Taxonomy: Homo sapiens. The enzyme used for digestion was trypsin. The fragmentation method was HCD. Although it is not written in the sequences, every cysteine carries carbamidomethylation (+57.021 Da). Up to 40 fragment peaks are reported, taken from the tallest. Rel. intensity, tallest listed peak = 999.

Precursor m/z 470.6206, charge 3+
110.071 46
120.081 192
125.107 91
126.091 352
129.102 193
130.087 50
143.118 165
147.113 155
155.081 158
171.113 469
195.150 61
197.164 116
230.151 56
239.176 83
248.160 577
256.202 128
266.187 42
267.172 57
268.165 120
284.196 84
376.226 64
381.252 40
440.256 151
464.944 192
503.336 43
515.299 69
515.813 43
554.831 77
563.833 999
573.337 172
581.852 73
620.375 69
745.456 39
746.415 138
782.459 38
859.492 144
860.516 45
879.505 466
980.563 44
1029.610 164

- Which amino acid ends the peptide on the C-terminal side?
  K (lysine).

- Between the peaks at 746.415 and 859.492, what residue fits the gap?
  A difference of 113.077 is observed; it matches leucine or isoleucine (L/I), residue mass 113.084.

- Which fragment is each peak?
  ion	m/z
y1	147.11
y2	248.16
y7	746.42
y8	859.49
y10	1029.61
y11++	563.83
y11+++	376.23
y12++	620.38
b1	171.11
b2	284.20
b3	381.25
b11++	581.85
y1-H2O	129.10
y1-NH3	130.09
y2-H2O	230.15
y11-H2O++	554.83
b2-H2O	266.19
b2-NH3	267.17
b11-NH3++	573.34
a1	143.12
a2	256.20
precursor-NH3+++	464.94
int(PG)	155.08
int(LPG)	268.17

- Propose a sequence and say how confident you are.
    (+42.01)-KLPGIIGRIGDTK - confident, 99%